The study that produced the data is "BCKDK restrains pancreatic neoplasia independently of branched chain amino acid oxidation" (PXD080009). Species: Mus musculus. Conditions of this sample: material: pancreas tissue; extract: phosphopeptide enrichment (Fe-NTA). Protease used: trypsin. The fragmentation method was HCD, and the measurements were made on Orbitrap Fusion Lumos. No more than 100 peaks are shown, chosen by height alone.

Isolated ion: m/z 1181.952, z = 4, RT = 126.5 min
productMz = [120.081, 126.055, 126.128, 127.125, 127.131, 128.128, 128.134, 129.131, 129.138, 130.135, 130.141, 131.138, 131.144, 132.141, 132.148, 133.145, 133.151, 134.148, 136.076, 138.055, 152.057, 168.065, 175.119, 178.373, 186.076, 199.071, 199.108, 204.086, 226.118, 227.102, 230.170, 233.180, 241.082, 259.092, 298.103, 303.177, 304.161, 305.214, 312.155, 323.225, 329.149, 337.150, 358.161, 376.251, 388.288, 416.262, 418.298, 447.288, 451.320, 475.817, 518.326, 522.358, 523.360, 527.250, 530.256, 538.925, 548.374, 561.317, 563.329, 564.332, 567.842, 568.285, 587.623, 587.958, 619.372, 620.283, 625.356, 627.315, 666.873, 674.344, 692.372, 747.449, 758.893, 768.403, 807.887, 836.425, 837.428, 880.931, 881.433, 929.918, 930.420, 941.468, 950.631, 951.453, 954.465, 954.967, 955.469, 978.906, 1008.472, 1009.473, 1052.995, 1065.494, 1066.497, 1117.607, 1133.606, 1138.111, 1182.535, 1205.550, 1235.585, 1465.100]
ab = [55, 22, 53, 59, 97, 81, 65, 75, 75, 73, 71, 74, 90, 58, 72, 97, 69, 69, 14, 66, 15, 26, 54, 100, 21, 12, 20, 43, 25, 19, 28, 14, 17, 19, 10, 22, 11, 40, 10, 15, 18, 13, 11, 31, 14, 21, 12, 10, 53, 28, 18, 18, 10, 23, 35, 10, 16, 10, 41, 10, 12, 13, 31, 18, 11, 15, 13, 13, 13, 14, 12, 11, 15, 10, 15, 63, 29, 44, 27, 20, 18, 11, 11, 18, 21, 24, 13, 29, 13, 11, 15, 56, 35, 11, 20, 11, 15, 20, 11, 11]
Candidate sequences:
1. [+304.2071]-AAAK[+304.2071]S[+79.9663]DDT[+79.9663]S[+79.9663]DEDFVEEAGEEDGGS[+79.9663]DGM[+15.9949]GGDGSEFLQR - 99%
Mods: a TMTpro tag on the N-terminus, a TMTpro tag on K4, phosphorylation on S5, phosphorylation on T8, phosphorylation on S9, phosphorylation on S24 and oxidation on M27 | Chemical formula: C167[13C]14H280N44[15N]4O89P4S | Matched intensity: 61% | Source protein: Protein HEXIM1 (Hexim1, Q8R409) | Taxon: Mus musculus | Observed mass: 4723.779 Da | Residues the ladder does not order: S5-D7, T8-M27, G31-S32
Ions assigned: 175.119 y1, 303.177 y2, 416.262 y3, 563.329 y4, 692.372 y5, 836.425 y7, 951.453 y8, 1008.472 y9, 1065.494 y10, 376.251 b1, 447.288 b2, 518.326 b3, 950.631 b4, 475.817 b4++, 674.344 b7++, 1205.550 y12-CH4SO, 567.842 b6-H3PO4++, 625.356 b7-H3PO4++, 978.906 b12-H3PO4++, 358.161 internal-VEE, 120.081 imm F, 305.214 cleaved tag, 126.128 tag reporter, 127.125 tag reporter, 127.131 tag reporter, 128.128 tag reporter, 128.134 tag reporter, 129.131 tag reporter, 129.138 tag reporter, 130.135 tag reporter, 130.141 tag reporter, 131.138 tag reporter, 131.144 tag reporter, 132.141 tag reporter, 132.148 tag reporter, 133.145 tag reporter, 133.151 tag reporter, 134.148 tag reporter, 564.332 y4 iso1, 837.428 y7 iso1, 1009.473 y9 iso1, 1066.497 y10 iso1